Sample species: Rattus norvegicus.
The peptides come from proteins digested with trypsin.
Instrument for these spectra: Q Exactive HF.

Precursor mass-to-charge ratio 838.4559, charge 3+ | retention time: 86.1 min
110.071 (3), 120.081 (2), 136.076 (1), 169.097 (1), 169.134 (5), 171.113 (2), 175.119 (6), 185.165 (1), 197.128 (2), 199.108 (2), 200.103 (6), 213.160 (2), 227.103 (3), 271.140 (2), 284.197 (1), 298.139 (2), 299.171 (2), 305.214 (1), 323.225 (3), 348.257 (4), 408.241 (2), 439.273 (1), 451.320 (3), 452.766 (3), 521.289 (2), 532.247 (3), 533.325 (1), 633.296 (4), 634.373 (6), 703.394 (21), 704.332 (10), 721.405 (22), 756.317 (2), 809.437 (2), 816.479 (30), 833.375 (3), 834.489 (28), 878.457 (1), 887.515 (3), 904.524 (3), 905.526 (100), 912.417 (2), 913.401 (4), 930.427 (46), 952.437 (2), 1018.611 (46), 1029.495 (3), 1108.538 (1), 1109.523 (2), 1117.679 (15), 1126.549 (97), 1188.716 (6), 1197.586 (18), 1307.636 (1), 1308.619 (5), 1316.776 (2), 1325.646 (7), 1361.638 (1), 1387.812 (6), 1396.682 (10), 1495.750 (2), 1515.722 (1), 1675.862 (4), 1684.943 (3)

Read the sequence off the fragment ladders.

Neutral mass 2512.346 Da (precursor m/z 838.4559, 3+).

Reading the y ions from the C-terminus, with water plus a proton (19.018) as the start:
y1 175.119: +156.101 = R
y ion 532.247: +357.128 = a gap that this step does not resolve
y ion 633.296: +101.049 = T
y ion 704.332: +71.036 = A
y ion 833.375: +129.043 = E
y ion 930.427: +97.052 = P
y ion 1029.495: +99.068 = V
y ion 1126.549: +97.054 = P
y ion 1197.586: +71.037 = A
y ion 1325.646: +128.060 = Q
y ion 1396.682: +71.036 = A
y ion 1495.750: +99.068 = V
Going from the last y ion to the whole peptide (MH+): 1017.60 = a gap that this step does not resolve

Reading the b ions from the N-terminus, with a proton (1.007) as the start:
b2 521.289: +520.282 = a mass that would fit D + T, or E + S, after taking off the terminal +304.21
b3 634.373: +113.084 = L/I
b4 721.405: +87.032 = S
b5 834.489: +113.084 = L/I
b6 905.526: +71.037 = A
b7 1018.611: +113.085 = L/I
b8 1117.679: +99.068 = V
b9 1188.716: +71.037 = A
b10 1316.776: +128.060 = Q
b11 1387.812: +71.036 = A

What the steps support is [520.282 Da]LSLALVAQAPVPEAT[357.128 Da]R; they leave the rest open. I and L are not distinguished.

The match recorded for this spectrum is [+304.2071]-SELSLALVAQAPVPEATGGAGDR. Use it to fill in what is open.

[+304.2071]-SE weighs 520.282, for the gap of 520.282.
GGAGD weighs 357.128, for the gap of 357.128.
The peptide's calculated mass is 2512.346 Da.

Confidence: almost certain
Explained peaks:
  169.10 internal-AP
  169.13 internal-PV-CO
  171.11 internal-VA
  175.12 y1
  185.17 internal-LV-CO
  197.13 internal-PV
  199.11 internal-PE-CO
  200.10 internal-AQ
  213.16 internal-LV
  227.10 internal-PE
  271.14 internal-AQA
  284.20 internal-ALV
  298.14 internal-PEA
  299.17 internal-VAQ
  305.21 intact tag
  521.29 b2
  532.25 y6
  633.30 y7
  634.37 b3
  703.39 b4-H2O
  704.33 y8
  721.41 b4
  816.48 b5-H2O
  833.38 y9
  834.49 b5
  887.52 b6-H2O
  905.53 b6
  912.42 y10-H2O
  913.40 y10-NH3
  930.43 y10
  1018.61 b7
  1029.50 y11
  1108.54 y12-H2O
  1109.52 y12-NH3
  1117.68 b8
  1126.55 y12
  1188.72 b9
  1197.59 y13
  1307.64 y14-H2O
  1308.62 y14-NH3
  1316.78 b10
  1325.65 y14
  1387.81 b11
  1396.68 y15
  1495.75 y16